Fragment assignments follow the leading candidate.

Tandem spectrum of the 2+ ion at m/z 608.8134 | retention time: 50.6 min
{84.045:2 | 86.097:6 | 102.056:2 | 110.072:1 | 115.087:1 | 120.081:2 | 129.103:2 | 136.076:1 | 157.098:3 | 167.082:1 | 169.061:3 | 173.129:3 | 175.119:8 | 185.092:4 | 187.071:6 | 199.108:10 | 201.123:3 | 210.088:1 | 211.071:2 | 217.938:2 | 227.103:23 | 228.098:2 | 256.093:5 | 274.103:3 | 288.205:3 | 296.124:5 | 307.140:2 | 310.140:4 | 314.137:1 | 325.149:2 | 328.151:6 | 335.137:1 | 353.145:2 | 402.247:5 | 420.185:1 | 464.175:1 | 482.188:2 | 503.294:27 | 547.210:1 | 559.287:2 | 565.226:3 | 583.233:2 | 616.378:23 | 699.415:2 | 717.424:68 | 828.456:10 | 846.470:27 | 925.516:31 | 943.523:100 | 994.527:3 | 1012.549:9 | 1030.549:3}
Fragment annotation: y1 +R 175.119, y2 +L 288.205, y3 +N 402.247, y4 +T 503.294, y5 +L 616.378, y6 +T 717.424, y7 +E 846.470, y8 +P 943.523, y9 +S 1030.549, b2 +EG 187.071, b3 +S 274.103, y6-H2O 699.415, y7-H2O 828.456, y8-H2O 925.516, y9-H2O 1012.549, b2-H2O 169.061, b3-H2O 256.093, b4-H2O 353.145, b5-H2O 482.188, b6-H2O 583.233, a1 102.056, int. SP-CO 157.098, int. SP-H2O 167.082, int. SP 185.092, int. PE-CO 199.108, int. PE 227.103, int. SPE-H2O 296.124, int. PET-H2O 310.140, int. SPE 314.137, int. PET 328.151, immonium E-H2O 84.045, immonium L/I 86.097
Plausible peptides:
1. EGSPETLTNLR: 99%
Chemical formula: C50H85N15O20
Calculated monoisotopic mass: 1215.6095 Da
Error: +2.2 ppm
Explained intensity: 92%
Bond coverage: 9 of 10
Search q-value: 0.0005
Source protein: Very-long-chain (3R)-3-hydroxyacyl-CoA dehydratase 3 (HACD3, Q9P035)
Location: 136-146
Species: Homo sapiens
Neutral mass: 1215.612 Da
Order not fixed by the main ion series: E1-G2

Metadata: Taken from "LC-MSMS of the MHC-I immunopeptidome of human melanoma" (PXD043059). The sample was obtained from Homo sapiens. Sample details: extract: MHC class I immunoprecipitated peptides. The peptides were not produced by a protease digestion step. Recorded on orbitrap.